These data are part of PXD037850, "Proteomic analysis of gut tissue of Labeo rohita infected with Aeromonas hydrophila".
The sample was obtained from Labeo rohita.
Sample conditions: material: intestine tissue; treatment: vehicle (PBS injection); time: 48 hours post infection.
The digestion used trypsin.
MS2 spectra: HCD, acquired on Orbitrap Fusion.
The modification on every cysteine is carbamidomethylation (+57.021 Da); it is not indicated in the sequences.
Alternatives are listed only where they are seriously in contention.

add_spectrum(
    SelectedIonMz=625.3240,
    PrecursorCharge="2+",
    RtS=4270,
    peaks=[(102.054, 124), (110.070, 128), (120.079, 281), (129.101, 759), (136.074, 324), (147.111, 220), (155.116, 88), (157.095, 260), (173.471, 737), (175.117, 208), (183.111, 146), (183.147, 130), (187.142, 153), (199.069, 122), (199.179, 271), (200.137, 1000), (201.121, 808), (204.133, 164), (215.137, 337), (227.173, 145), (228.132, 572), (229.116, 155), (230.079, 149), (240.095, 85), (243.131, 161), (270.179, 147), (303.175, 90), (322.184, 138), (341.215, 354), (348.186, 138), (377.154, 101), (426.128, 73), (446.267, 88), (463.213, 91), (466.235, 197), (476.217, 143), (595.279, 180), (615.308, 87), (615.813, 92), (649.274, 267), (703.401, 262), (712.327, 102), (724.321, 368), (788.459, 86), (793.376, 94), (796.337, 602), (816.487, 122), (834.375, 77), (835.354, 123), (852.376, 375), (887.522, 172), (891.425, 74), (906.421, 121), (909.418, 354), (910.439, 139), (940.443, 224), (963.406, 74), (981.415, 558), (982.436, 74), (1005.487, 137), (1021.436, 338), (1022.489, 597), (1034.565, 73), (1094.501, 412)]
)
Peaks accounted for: 200.137 a2, 129.101 y1-H2O, 796.337 y8, 1022.489 y10, 228.132 b2, 909.418 y9, 341.215 b3, 120.079 imm. F, 649.274 y7, 147.111 y1, 204.133 y2, 348.186 y4, 1005.487 y10-NH3, 102.054 imm. E, 463.213 y5, 891.425 y9-H2O
Proposed peptide: NILLFGEDGSGK (99%)
Modifications: none
Theoretical neutral mass: 1248.6350 Da
Error: -1.3 ppm
Intensity explained: 38%
Backbone bonds with an ion: 8 of 11
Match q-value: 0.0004
Observed mass: 1248.633 Da
Order taken from the database: N1-I2, G6-E7, G9-S10